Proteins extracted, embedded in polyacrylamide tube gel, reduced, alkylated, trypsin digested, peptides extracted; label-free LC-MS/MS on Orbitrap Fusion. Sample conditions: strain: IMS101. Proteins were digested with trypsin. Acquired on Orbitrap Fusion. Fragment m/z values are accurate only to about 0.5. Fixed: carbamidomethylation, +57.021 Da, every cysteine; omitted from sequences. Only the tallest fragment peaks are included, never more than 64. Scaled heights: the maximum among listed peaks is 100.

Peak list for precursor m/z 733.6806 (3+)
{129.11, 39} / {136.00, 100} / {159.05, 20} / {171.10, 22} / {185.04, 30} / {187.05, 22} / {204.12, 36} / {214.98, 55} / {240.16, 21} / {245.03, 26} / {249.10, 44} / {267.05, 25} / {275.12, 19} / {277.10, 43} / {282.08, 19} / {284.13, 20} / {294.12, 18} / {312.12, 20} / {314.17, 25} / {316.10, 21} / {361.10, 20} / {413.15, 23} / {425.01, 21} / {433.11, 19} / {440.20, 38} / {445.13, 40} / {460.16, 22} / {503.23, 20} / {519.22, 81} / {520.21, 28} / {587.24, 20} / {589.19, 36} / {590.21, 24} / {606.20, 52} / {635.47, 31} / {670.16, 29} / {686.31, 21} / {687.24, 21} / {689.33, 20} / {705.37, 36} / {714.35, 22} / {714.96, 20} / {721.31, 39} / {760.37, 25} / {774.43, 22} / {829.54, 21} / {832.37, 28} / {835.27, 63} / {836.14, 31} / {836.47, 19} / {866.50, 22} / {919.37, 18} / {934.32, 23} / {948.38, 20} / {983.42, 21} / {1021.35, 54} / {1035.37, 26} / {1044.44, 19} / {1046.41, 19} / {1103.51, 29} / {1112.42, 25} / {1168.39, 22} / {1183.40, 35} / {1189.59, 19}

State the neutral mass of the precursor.
That works out to 2198.020 Da: (m/z − 1.00728) × 3.

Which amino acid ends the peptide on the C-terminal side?
The residue is lysine (K).

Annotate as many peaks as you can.
187.05 = a2 or y2-NH3; 204.12 = y2; 214.98 = b2; 275.12 = y3; 316.10 = a3; 361.10 = y7(2+); 519.22 = y5; 520.21 = y5 M+1; 606.20 = y6; 635.47 = y12(2+); 721.31 = y7; 829.54 = y15(2+); 835.27 = y8; 836.14 = y8 M+1; 919.37 = y17-H2O(2+); 934.32 = y9; 1021.35 = y10; 1168.39 = y11

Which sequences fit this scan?
VDEPTLQM(ox)TFSVNDSPFAGK
Probability: 99%
Runners-up: none found

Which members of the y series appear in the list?
y2, y3, y5, y6, y7, y8, y9, y10, y11, y12 and y15.